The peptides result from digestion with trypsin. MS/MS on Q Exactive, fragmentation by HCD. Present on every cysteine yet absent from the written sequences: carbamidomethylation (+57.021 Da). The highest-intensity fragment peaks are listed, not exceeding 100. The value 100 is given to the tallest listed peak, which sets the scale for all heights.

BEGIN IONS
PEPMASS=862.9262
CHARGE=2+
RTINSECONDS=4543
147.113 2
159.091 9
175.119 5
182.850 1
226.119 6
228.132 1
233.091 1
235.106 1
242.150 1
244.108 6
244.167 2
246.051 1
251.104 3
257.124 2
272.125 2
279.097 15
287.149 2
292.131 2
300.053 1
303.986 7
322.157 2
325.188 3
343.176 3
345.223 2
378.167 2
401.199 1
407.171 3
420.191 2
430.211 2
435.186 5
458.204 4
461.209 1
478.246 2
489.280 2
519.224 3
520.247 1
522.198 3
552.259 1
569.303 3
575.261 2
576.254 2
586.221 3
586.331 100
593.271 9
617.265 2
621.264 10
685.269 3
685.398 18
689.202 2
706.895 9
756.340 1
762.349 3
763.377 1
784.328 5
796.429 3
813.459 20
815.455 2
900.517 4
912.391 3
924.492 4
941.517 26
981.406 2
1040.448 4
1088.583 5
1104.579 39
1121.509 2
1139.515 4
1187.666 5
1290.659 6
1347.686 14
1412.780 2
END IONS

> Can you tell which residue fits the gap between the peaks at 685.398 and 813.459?
Here the gap is 128.061, a match for glutamine (Q) with its residue mass of 128.059.

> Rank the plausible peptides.
YGVDWYQQVPGSGLR, 99%

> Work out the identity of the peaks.
175.119 = y1, 345.223 = y3, 489.280 = y5, 586.331 = y6, 685.398 = y7, 813.459 = y8, 941.517 = y9, 1104.579 = y10, 1290.659 = y11, 435.186 = b4, 621.264 = b5, 784.328 = b6, 912.391 = b7, 1040.448 = b8, 1139.515 = b9, 569.303 = y6-NH3, 796.429 = y8-NH3, 924.492 = y9-NH3, 1121.509 = b9-H2O, 593.271 = a5, 756.340 = a6, 228.132 = internal-QV, 257.124 = internal-QQ, 272.125 = internal-GVD, 292.131 = internal-YQ, 325.188 = internal-QVP, 420.191 = internal-YQQ, 458.204 = internal-GVDW, 159.091 = immonium W

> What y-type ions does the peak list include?
y1, y3, y5, y6, y7, y8, y9, y10 and y11.

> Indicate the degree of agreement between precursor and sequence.
+3.5 ppm, based on a calculated m/z of 862.9232.

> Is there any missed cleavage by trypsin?
None.